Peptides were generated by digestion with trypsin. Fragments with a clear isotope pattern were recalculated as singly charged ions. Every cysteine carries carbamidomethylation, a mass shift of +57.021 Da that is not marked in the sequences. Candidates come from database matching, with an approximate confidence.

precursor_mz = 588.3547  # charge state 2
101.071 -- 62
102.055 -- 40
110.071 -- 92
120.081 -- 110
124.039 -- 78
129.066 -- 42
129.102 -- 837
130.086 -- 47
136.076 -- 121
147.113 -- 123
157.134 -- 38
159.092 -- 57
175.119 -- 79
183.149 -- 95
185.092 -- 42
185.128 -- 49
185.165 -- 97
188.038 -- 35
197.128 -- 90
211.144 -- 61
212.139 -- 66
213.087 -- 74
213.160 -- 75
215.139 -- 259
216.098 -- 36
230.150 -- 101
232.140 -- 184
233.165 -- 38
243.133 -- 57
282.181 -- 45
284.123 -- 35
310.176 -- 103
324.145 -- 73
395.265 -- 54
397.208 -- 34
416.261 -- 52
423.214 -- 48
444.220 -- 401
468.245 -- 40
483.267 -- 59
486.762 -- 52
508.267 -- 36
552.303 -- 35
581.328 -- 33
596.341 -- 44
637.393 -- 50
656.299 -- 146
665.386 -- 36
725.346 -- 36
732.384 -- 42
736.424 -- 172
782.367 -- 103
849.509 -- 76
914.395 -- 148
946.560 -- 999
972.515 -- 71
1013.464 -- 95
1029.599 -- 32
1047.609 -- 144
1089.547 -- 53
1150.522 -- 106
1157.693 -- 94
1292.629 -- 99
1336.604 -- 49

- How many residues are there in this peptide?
  It has 10 residues.

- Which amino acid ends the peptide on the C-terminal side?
  K, that is, lysine.

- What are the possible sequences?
  #1 KTPLALIEYK - 99%

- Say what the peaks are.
  102.055 is E immonium, 129.102 is y1-H2O, 130.086 is y1-NH3, 136.076 is Y immonium, 147.113 is y1, 212.139 is b2-H2O, 230.150 is b2, 282.181 is int(PLA), 310.176 is y2, 395.265 is int(PLAL), 552.303 is y4, 637.393 is int(PLALIE), 665.386 is y5, 736.424 is y6, 849.509 is y7, 946.560 is y8, 1029.599 is b9, 1047.609 is y9

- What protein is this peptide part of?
  Nuclear pore complex protein Nup96 homolog isoform X1 (LOC104224181, A0A1U7WHF4, Nicotiana sylvestris), residues 298 to 307 (not unique: other genes encoding it, 2).

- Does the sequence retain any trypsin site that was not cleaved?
  The number of missed sites is 1: after K1.